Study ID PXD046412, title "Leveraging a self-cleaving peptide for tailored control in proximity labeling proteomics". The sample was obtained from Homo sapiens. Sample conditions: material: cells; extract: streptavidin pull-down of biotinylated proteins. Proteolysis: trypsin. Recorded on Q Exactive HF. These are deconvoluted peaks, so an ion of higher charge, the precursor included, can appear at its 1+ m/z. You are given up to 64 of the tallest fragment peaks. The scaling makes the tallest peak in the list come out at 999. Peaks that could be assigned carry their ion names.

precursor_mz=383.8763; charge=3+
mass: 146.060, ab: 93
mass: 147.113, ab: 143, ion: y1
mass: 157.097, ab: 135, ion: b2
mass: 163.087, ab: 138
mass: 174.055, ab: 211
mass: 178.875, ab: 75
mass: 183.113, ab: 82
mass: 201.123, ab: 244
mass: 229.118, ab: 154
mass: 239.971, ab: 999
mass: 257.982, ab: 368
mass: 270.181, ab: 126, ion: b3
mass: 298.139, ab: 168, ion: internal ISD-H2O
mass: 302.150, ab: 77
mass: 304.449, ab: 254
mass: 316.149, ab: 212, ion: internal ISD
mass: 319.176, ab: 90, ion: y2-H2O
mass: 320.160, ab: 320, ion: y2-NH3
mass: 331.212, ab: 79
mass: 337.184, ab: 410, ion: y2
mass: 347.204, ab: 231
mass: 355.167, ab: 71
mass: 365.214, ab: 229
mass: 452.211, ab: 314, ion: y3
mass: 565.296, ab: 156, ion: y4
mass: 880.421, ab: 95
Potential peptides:
* GVISDILDW(kyn)K - 90%
Elemental formula: C52H84N12O17
Calculated mass: 1148.6077 Da
Error: -0.6 ppm
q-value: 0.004
Organism: Homo sapiens
Neutral mass: 1148.607 Da
Order not fixed by the main ion series: G1-V2, S4-I6